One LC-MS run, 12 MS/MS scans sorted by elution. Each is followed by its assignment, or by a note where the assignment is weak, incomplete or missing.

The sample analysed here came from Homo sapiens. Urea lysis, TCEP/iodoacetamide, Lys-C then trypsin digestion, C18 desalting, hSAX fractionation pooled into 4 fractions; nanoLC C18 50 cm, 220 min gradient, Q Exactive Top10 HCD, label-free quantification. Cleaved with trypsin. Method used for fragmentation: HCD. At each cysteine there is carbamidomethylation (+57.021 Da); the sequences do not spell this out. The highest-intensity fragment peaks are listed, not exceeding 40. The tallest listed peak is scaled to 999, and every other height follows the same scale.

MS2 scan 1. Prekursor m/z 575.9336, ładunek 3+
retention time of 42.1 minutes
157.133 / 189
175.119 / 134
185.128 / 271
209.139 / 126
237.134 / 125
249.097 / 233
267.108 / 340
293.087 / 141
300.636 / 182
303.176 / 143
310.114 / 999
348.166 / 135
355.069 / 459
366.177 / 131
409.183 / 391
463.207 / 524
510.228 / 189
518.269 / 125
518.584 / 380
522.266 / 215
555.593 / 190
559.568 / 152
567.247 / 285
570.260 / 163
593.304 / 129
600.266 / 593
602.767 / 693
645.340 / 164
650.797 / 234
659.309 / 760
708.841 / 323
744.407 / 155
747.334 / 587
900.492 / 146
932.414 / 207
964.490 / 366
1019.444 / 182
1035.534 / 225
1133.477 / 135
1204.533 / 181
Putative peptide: [Carbamyl]-EHVIANSGQFHCQR (99%)
Mods: carbamylation on the N-terminus
Bonds covered: 12 of 13
Fragment matches:
b2 310.114
y11 2+ 659.309
y10 2+ 602.767
y4 600.266
y5 747.334
y3 463.207
b3 409.183
y13 3+ 518.584
y12 2+ 708.841
y9 2+ 567.247
internal IA 185.128
y11-NH3 2+ 650.797
b4 522.266
y7 932.414
internal IA-CO 157.133
y8 2+ 510.228
y4 2+ 300.636
y8 1019.444
y10 1204.533
precursor-NH3 3+ 570.260
y2 303.176
y1 175.119
b5 593.304
internal HV-CO 209.139
internal HV 237.134

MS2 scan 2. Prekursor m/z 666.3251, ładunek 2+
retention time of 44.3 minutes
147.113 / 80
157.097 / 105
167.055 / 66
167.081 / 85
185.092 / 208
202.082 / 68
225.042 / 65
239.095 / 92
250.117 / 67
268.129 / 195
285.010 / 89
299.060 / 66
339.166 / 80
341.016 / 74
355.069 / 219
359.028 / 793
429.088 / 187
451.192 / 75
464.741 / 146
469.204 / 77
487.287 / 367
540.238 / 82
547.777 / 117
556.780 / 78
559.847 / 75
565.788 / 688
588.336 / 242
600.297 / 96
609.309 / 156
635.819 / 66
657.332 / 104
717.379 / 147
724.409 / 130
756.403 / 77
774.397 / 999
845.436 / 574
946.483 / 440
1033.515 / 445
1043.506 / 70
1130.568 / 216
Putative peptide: [Carbamyl]-ASPSTAGETPSGVK (99%)
Mods: carbamylation on the N-terminus
Bonds covered: 10 of 13
Fragment matches:
y8 774.397
y12 2+ 565.788
y9 845.436
y11 1033.515
y10 946.483
y5 487.287
y6 588.336
y12 1130.568
internal SP 185.092
y13 2+ 609.309
y7 717.379
y10-H2O 2+ 464.741
internal GV 157.097
y13-H2O 2+ 600.297
internal SP-H2O 167.081
b6-H2O 540.238
y1 147.113
y12-H2O 2+ 556.780
b5-H2O 469.204
b2 202.082

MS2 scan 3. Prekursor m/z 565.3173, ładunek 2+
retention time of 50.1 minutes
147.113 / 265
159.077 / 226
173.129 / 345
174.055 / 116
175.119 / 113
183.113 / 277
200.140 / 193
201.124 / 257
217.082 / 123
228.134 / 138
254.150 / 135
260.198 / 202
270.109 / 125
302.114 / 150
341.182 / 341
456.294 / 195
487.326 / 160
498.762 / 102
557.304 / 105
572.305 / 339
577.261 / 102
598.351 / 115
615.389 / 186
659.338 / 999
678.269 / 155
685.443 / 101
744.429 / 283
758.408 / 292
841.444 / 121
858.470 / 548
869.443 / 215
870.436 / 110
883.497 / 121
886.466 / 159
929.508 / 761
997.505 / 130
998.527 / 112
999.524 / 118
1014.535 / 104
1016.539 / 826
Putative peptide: LSANQ[Deamidated]QNILK (85%) or LSANQQ[Deamidated]NILK (5%)
Mods: deamidation on Q5
Bonds covered: 8 of 9
Fragment matches under the best match:
y9 1016.539
y8 929.508
y7 858.470
a2 173.129
y6 744.429
b2-H2O 183.113
y1 147.113
b2 201.124
internal SA 159.077
y2 260.198
internal NI-CO 200.140
y5 615.389
y4 487.326
internal NI 228.134
b3-H2O 254.150
y7-NH3 841.444
y9-H2O 13C 999.524
y9-H2O 998.527
b8 870.436

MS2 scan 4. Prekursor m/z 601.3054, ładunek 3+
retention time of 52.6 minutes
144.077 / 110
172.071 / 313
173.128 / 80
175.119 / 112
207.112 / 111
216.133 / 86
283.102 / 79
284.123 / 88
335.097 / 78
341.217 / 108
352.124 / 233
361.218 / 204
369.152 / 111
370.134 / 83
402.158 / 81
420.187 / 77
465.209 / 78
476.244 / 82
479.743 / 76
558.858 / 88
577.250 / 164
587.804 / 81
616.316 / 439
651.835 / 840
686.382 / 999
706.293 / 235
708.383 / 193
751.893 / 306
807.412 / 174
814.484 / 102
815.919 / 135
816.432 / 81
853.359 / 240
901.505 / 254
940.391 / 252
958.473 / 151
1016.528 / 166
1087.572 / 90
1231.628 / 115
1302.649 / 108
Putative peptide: [Carbamyl]-QQSIAGSADSKPIDVSR (99%)
Mods: carbamylation on the N-terminus
Bonds covered: 14 of 16
Fragment matches:
y6 686.382
y13 2+ 651.835
y12 2+ 616.316
b1 172.071
y15 2+ 751.893
y8 901.505
y3 361.218
y14 2+ 708.383
y16-NH3 2+ 807.412
y9 1016.528
y16 2+ 815.919
y12 1231.628
y1 175.119
b3-H2O 369.152
a1 144.077
y13 1302.649
y7 814.484
y10 1087.572
internal SK 216.133
b3-NH3 370.134
y4 476.244
y11 2+ 587.804
b2-NH3 283.102
Further peaks fit a co-eluting peptide: GGFSFENCQR/2 at m/z 601.26, with y4 577.250, y5 706.293, y6 853.359, y7 940.391

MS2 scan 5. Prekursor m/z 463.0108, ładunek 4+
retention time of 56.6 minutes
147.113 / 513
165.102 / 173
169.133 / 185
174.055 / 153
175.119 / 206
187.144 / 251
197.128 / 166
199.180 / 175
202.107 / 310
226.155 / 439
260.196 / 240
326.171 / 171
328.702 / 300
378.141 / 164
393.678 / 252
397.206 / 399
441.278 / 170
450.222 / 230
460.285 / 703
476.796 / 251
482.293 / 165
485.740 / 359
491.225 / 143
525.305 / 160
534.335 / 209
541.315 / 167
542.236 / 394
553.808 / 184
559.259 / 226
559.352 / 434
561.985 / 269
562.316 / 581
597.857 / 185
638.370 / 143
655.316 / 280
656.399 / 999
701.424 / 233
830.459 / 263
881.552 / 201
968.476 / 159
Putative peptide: FQEHIIQ[Deamidated]APKPVEAIK (99%)
Mods: deamidation on Q7
Bonds covered: 12 of 15
Fragment matches:
y6 656.399
y4 460.285
y1 147.113
internal PK 226.155
y5 559.352
internal PVEA 397.206
b4 542.236
y6 2+ 328.702
b5 655.316
y9 2+ 476.796
y2 260.196
y8 881.552
internal PV-CO 169.133
y11 2+ 597.857
internal PVE 326.171
y8 2+ 441.278
y10 2+ 541.315
internal PV 197.128
y13 3+ 482.293
y14 3+ 525.305
b8 968.476

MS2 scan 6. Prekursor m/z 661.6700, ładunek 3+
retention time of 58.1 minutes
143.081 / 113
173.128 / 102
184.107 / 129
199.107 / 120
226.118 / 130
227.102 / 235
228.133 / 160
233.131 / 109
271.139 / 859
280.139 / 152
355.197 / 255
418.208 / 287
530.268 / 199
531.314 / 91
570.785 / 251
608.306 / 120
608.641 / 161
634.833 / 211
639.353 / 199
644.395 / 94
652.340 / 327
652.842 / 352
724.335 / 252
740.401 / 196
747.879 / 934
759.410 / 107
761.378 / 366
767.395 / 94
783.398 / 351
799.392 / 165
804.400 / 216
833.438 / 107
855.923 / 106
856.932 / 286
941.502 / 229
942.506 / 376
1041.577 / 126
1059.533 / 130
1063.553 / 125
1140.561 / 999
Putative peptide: [Carbamyl]-VQFAPEKPGPQPSAETTR (90%)
Mods: carbamylation on the N-terminus
Bonds covered: 7 of 17
Fragment matches:
y11 1140.561
y14 2+ 747.879
b2 271.139
y7 761.378
y15 2+ 783.398
b3 418.208
y16 2+ 856.932
internal PEK 355.197
y11 2+ 570.785
internal PE 227.102
y12 2+ 634.833
internal PQ 226.118
internal PE-CO 199.107
b1 143.081

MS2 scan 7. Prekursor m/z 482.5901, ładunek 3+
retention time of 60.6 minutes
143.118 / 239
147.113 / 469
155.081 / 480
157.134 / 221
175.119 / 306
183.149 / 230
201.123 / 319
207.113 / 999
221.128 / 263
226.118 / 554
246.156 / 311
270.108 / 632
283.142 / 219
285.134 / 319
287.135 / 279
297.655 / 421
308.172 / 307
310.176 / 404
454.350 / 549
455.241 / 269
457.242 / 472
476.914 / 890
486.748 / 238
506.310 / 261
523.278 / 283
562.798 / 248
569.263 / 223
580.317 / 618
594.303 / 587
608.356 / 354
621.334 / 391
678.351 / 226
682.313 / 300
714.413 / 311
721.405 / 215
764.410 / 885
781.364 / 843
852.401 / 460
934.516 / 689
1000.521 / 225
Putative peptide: [Carbamyl]-KDPQGLGLHFYK (99%)
Mods: carbamylation on the N-terminus
Bonds covered: 8 of 11
Fragment matches:
precursor-NH3 3+ 476.914
y6 764.410
y8 934.516
b2-NH3 270.108
y10 2+ 580.317
y4 594.303
internal PQ 226.118
y3 457.242
y1 147.113
y4 2+ 297.655
y2 310.176
b5 2+ 285.134
internal GLH 308.172
y9-NH3 2+ 523.278
b2 287.135
internal GLHF 455.241
b9-NH3 2+ 486.748
b5 569.263
internal PQG 283.142

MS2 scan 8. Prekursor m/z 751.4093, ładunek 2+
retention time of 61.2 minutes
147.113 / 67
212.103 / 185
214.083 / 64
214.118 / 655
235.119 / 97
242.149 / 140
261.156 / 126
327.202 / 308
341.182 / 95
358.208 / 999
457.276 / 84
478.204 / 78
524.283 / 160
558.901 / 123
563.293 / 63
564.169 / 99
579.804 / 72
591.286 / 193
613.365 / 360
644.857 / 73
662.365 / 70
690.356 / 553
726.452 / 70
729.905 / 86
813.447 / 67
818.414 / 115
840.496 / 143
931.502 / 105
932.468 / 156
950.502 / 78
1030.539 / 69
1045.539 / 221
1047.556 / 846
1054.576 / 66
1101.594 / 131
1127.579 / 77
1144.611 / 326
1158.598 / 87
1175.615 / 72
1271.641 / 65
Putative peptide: [Carbamyl]-AVLQPHENIVPNK (99%)
Mods: carbamylation on the N-terminus
Bonds covered: 10 of 12
Fragment matches:
y3 358.208
y9 1047.556
b2 214.118
internal PHENIV 690.356
b10 1144.611
b3 327.202
b9 1045.539
internal PHENI 591.286
internal PN 212.103
y9 2+ 524.283
internal LQ 242.149
y2 261.156
b7 818.414
internal PH 235.119
y3-NH3 341.182
y10-NH3 1158.598
y4 457.276
internal PHEN 478.204
y8 950.502
b10-NH3 1127.579
y11 2+ 644.857
y10 1175.615
y10-NH3 2+ 579.804
y9-NH3 1030.539
y7 813.447
y1 147.113

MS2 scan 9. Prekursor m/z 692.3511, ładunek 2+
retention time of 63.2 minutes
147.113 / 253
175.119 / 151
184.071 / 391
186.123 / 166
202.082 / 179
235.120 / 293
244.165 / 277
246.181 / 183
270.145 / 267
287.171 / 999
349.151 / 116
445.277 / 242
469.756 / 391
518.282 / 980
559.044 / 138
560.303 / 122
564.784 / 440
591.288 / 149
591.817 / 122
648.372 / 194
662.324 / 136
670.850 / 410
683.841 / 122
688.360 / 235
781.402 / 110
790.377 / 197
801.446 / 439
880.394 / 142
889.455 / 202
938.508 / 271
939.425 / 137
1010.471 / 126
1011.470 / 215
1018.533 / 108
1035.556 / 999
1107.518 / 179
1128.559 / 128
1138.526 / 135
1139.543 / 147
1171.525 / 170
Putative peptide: [Carbamyl]-SAFPHLQDAQVK (99%)
Mods: carbamylation on the N-terminus
Bonds covered: 10 of 11
Fragment matches:
y9 1035.556
y9 2+ 518.282
y7 801.446
b2-H2O 184.071
y8 2+ 469.756
internal PH 235.120
y8 938.508
y1 147.113
y4 445.277
y6 688.360
y2 246.181
b2 202.082
internal PHLQD 591.288
b8 939.425
internal PHLQDA 662.324
b10 1138.526
b9 1010.471
y5 560.303
precursor-NH3 2+ 683.841
y10 2+ 591.817
b3 349.151
y9-NH3 1018.533

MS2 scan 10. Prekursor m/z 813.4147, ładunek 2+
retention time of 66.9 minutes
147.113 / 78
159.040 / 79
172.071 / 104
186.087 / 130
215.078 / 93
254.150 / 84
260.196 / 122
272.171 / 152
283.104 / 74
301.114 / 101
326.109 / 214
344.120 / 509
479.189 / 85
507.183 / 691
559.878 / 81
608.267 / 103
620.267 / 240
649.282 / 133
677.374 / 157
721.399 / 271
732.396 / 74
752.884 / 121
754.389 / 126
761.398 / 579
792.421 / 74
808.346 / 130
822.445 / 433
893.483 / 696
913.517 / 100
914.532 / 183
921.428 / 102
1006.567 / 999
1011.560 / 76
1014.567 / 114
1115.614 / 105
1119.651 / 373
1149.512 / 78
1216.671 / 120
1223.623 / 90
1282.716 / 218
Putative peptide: [Carbamyl]-DGQYILATGTYKPR (99%)
Mods: carbamylation on the N-terminus
Bonds covered: 8 of 13
Fragment matches:
y9 1006.567
y8 893.483
b4 507.183
b3 344.120
y7 822.445
y10 1119.651
y6 721.399
b5 620.267
y11 1282.716
b3-H2O 326.109
y2 272.171
internal GQ 186.087
a4 479.189
b1 159.040

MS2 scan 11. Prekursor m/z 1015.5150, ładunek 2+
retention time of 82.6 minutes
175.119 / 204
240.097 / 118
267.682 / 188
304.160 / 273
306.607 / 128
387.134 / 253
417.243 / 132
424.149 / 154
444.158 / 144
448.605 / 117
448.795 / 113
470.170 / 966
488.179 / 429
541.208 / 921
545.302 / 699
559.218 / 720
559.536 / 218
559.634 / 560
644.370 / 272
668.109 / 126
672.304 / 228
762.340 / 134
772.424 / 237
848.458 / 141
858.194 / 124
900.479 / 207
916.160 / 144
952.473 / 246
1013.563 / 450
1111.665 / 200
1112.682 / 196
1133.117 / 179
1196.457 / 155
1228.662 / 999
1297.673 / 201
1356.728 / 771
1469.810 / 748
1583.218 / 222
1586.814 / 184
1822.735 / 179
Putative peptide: QQ[Deamidated]MTALQSQLQQVQLER (60%) or Q[Deamidated]QMTALQSQLQQVQLER (25%)
Fragment matches under the best match:
y10 1228.662
y11 1356.728
y12 1469.810
y4 545.302
y8 1013.563
y2 304.160
y5 644.370
y6 772.424
y7 900.479
y1 175.119
y3 417.243
b2-H2O 240.097

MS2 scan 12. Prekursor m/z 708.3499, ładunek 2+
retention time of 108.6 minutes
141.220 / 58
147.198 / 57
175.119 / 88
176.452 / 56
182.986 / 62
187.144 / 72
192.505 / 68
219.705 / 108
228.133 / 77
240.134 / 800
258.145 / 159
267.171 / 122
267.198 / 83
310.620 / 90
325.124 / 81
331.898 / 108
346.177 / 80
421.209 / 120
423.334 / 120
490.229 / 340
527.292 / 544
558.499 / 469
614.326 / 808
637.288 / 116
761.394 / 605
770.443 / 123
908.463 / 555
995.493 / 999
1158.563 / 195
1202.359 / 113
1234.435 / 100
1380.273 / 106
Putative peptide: [Carbamyl]-TLYSFFSPSPAR (99%)
Mods: carbamylation on the N-terminus
Bonds covered: 7 of 11
Fragment matches:
y9 995.493
y6 614.326
b2-H2O 240.134
y7 761.394
y8 908.463
y5 527.292
b4-H2O 490.229
y10 1158.563
b2 258.145
b3 421.209
y1 175.119